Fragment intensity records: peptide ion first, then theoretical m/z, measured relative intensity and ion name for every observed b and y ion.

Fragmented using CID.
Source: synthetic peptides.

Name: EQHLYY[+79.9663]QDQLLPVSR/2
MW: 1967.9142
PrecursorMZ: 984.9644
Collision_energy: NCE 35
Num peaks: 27
395.167 30 b3
458.272 999 y4
508.251 40 b4
571.356 220 y5
643.248 30 b9²⁺
671.315 60 b5
684.440 60 y6
731.342 10 y11²⁺
787.884 20 y12²⁺
804.858 40 b12²⁺
812.499 190 y7
854.393 30 b13²⁺
856.414 320 y13²⁺
897.909 60 b14²⁺
914.344 60 b6
920.443 60 y14²⁺
927.526 240 y8
1042.403 20 b7
1055.584 90 y9
1157.430 30 b8
1285.489 30 b9
1298.614 170 y10
1398.573 40 b10
1461.677 160 y11
1511.657 210 b11
1574.761 50 y12
1707.778 10 b13

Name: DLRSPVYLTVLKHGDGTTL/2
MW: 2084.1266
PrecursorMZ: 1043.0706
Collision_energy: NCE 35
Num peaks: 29
385.219 20 b3
472.251 20 b4
563.267 30 y6
569.304 20 b5
668.373 50 b6
700.326 310 y7
709.388 10 y13²⁺
790.451 250 b14²⁺
828.421 140 y8
831.436 60 b7
847.965 679 b15²⁺
850.965 10 y16²⁺
876.476 30 b16²⁺
926.999 50 b17²⁺
929.015 50 y17²⁺
941.505 130 y9
944.520 100 b8
977.523 200 b18²⁺
985.557 999 y18²⁺
1045.568 20 b9
1141.621 70 y11
1144.636 150 b10
1254.705 30 y12
1257.720 210 b11
1385.815 390 b12
1417.769 40 y13
1522.874 50 b13
1613.890 20 y15
1700.922 20 y16

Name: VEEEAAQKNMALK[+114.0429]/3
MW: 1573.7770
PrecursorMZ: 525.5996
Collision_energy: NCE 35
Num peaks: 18
229.118 130 b2
358.161 10 b3
409.731 30 y6²⁺
473.761 40 y7²⁺
487.203 70 b4
500.241 10 b9²⁺
509.279 50 y8²⁺
544.798 50 y9²⁺
558.241 20 b5
576.317 50 y4
609.319 80 y10²⁺
629.278 20 b6
657.822 20 b12²⁺
673.840 999 y11²⁺
738.362 230 y12²⁺
757.336 10 b7
818.455 30 y6
946.514 10 y7

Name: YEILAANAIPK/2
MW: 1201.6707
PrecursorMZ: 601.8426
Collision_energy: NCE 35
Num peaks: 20
244.166 699 y2
293.113 639 b2
357.250 190 y3
406.197 460 b3
428.287 60 y4
455.790 130 y9²⁺
519.281 280 b4
520.311 80 y10²⁺
542.330 200 y5
590.318 290 b5
613.367 569 y6
661.356 120 b6
684.404 889 y7
775.398 40 b7
797.488 759 y8
846.436 230 b8
910.572 769 y9
959.520 999 b9
1039.615 10 y10
1056.572 20 b10

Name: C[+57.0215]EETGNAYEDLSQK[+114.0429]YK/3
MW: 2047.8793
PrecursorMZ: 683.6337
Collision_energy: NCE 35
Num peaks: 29
290.081 180 b2
310.176 180 y2
340.690 20 y4²⁺
384.206 70 y5²⁺
419.123 180 b3
440.748 150 y6²⁺
498.261 70 y7²⁺
520.171 100 b4
552.314 310 y3
562.783 120 y8²⁺
577.192 50 b5
644.314 160 y9²⁺
691.235 70 b6
736.854 50 y11²⁺
762.272 360 b7
765.365 470 y12²⁺
767.405 999 y5
815.889 360 y13²⁺
870.362 80 b14²⁺
880.489 799 y6
925.336 120 b8
944.932 50 y15²⁺
951.894 30 b15²⁺
995.516 310 y7
1054.378 50 b9
1124.558 210 y8
1169.405 290 b10
1282.489 20 b11
1287.622 50 y9

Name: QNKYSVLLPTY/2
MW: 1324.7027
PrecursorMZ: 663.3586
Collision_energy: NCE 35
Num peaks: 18
243.109 10 b2
283.129 60 y2
380.182 899 y3
473.771 10 b8²⁺
493.266 280 y4
522.298 30 b9²⁺
534.267 20 b4
572.822 210 b10²⁺
599.329 30 y10²⁺
606.350 100 y5
621.299 30 b5
705.418 30 y6
720.367 60 b6
792.450 10 y7
833.452 200 b7
946.536 999 b8
955.513 20 y8
1083.609 20 y9

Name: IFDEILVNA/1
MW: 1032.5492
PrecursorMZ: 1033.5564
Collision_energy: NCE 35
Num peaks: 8
376.187 20 b3
416.250 20 y4
505.229 70 b4
618.313 180 b5
658.377 20 y6
731.397 410 b6
830.466 999 b7
944.509 390 b8

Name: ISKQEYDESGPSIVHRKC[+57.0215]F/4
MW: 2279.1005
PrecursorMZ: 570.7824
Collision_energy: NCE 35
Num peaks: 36
201.123 20 b2
326.117 10 y2
375.195 40 b6²⁺
381.875 70 y9³⁺
400.882 30 y10³⁺
423.724 20 y6²⁺
429.892 40 y11³⁺
432.709 90 b7²⁺
457.277 10 b4
472.907 20 y12³⁺
480.266 20 y7²⁺
497.230 80 b8²⁺
523.782 20 y8²⁺
540.746 50 b9²⁺
557.606 20 b15³⁺
586.320 30 b5
600.819 390 y10²⁺
608.618 10 y15³⁺
610.313 20 y4
644.335 350 y11²⁺
651.304 10 y16³⁺
652.338 20 b17³⁺
705.681 90 b18³⁺
708.856 320 y12²⁺
717.841 290 b13²⁺
723.013 999 y18³⁺
747.372 30 y5
749.383 50 b6
766.370 330 y13²⁺
767.375 130 b14²⁺
846.440 20 y6
847.901 40 y14²⁺
864.410 30 b7
912.423 20 y15²⁺
976.452 50 y16²⁺
993.452 10 b8